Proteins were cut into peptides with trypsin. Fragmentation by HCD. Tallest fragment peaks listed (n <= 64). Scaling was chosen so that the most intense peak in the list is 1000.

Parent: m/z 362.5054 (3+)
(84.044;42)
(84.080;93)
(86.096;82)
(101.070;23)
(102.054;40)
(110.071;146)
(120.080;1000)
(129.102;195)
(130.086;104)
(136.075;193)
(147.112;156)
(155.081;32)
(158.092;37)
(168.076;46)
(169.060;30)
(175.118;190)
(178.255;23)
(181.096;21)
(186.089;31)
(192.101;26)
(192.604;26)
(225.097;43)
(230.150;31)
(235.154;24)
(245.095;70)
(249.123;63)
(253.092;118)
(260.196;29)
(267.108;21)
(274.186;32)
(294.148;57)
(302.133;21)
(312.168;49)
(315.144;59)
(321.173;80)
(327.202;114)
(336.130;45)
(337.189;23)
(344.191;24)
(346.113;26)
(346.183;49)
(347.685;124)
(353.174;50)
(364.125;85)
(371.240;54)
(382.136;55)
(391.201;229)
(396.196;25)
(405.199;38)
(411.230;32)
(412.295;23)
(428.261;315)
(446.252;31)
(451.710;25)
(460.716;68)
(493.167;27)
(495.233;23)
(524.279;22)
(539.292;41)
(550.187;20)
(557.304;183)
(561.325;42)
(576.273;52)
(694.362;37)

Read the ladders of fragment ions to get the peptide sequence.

The precursor has m/z 362.5054 and charge 3+, which gives a neutral mass of 1084.494 Da.

y series read C-terminus first; origin at water plus a proton (19.018):
y1 175.118: +156.100 = R
y2 274.186: +99.068 = V
y3 371.240: +97.054 = P
y4 428.261: +57.021 = G
y5 557.304: +129.043 = E
y6 694.362: +137.058 = H
Remaining mass between the last y ion and MH+: 391.14 = residues not identified by this step

That gives [gap 391.14]HEGPVR; these steps do not settle the rest.

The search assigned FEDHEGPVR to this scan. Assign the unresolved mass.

FED accounts for the 391.14 gap (calc. 391.138).
Its calculated mass is 1084.494 Da, and the precursor gives 1084.494.

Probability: 99%
Peak annotations: y1 (175.118), y2 (274.186), y3 (371.240), y4 (428.261), y5 (557.304), y6 (694.362), y6^2 (347.685), y7^2 (405.199), y1-NH3 (158.092), y4-NH3 (411.230), y5-H2O (539.292), y7-H2O^2 (396.196), y8-H2O^2 (460.716), a2 (249.123), internal GP (155.081), internal DH-CO (225.097), internal DH (253.092), internal HE (267.108), internal EDH-H2O (364.125), internal EDH (382.136), imm E-H2O (84.044), imm E (102.054), imm H (110.071), imm F (120.080)